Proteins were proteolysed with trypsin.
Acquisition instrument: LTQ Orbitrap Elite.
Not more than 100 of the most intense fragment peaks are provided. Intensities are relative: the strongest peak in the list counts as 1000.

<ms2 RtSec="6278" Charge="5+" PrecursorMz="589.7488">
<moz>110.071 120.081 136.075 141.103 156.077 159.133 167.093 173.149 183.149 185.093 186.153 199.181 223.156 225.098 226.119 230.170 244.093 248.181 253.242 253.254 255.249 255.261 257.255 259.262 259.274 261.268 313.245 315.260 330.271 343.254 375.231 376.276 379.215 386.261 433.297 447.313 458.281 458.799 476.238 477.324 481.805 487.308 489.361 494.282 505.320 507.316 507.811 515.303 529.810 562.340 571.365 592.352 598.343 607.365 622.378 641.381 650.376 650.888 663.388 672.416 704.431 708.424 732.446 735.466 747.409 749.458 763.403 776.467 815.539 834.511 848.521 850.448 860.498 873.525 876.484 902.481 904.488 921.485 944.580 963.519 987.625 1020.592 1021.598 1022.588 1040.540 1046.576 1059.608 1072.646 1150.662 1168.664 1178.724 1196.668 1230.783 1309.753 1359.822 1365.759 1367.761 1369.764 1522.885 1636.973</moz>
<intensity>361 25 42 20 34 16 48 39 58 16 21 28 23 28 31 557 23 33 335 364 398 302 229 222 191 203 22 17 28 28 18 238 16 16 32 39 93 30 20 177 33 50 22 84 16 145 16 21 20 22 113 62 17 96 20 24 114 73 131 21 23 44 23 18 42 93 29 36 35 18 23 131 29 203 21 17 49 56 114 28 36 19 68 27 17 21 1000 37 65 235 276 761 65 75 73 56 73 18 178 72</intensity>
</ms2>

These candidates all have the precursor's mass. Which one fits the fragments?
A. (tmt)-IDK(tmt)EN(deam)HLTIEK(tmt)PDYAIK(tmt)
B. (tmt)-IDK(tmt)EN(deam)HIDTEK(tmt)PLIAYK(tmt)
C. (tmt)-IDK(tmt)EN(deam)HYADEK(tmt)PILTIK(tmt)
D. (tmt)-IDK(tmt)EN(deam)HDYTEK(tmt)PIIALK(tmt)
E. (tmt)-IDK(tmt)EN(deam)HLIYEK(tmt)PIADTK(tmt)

Choice E, (tmt)-IDK(tmt)EN(deam)HLIYEK(tmt)PIADTK(tmt). The number of matched b and y ions is 9 for A, 9 for B, 8 for C, 8 for D and 16 for E.

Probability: 99%
Fragment annotation:
H immonium 110.071
Y immonium 136.075
cleaved tag 230.170
a1 315.260
b1 343.254
y1 376.276
b2 458.281
y2 477.324
internal K(tmt)E 487.308
y3 592.352
y4 663.388
y5 776.467
b3 815.539
y6 873.525
b4 944.580
b5 1059.608
b6 1196.668
y7 1230.783
b7 1309.753
y8 1359.822
y9 1522.885